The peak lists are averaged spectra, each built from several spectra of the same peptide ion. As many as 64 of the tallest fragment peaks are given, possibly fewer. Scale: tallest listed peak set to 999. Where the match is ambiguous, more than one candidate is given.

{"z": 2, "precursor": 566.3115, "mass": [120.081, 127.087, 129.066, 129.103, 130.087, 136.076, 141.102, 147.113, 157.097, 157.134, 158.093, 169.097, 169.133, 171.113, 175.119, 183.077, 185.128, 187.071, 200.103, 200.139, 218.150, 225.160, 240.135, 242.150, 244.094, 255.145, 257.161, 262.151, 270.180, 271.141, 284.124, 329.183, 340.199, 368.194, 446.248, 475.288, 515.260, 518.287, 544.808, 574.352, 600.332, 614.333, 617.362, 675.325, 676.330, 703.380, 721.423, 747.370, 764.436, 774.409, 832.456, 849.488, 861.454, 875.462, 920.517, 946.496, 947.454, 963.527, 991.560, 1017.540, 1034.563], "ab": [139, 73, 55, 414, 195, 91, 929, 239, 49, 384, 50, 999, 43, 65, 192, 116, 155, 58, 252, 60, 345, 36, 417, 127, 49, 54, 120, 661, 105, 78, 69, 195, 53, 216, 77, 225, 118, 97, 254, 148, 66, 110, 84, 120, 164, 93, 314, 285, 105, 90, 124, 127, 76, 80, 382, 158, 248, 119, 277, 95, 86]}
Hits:
#1 PAAQFVK(carb)EAK | very high
Modifications: carbamylation on K7
Share of listed intensity explained: 50%
Bonds covered: 8 of 9
Taxon: Escherichia coli
Order not fixed by the main ion series: K7-E8
Ion assignments:
* 147.11 = y1+ +K
* 218.15 = y2+ +A
* 617.36 = y5+ +VK(carb)E
* 764.44 = y6+ +F
* 963.53 = y8+ +AQ
* 1034.56 = y9+ +A
* 169.10 = b2+ +PA
* 240.14 = b3+ +A
* 368.19 = b4+ +Q
* 515.26 = b5+ +F
* 614.33 = b6+ +V
* 129.10 = y1-H2O+
* 130.09 = y1-NH3+
* 200.14 = y2-H2O+
* 329.18 = y3-H2O+
* 600.33 = y5-NH3+
* 875.46 = y7-NH3+
* 946.50 = y8-NH3+
* 1017.54 = y9-NH3+
* 141.10 = a2+
* 340.20 = a4+
* 200.10 = internal AQ
* 271.14 = internal AAQ
* 120.08 = imm. F

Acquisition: The sample was taken from Escherichia coli. Which fragmentation method? HCD.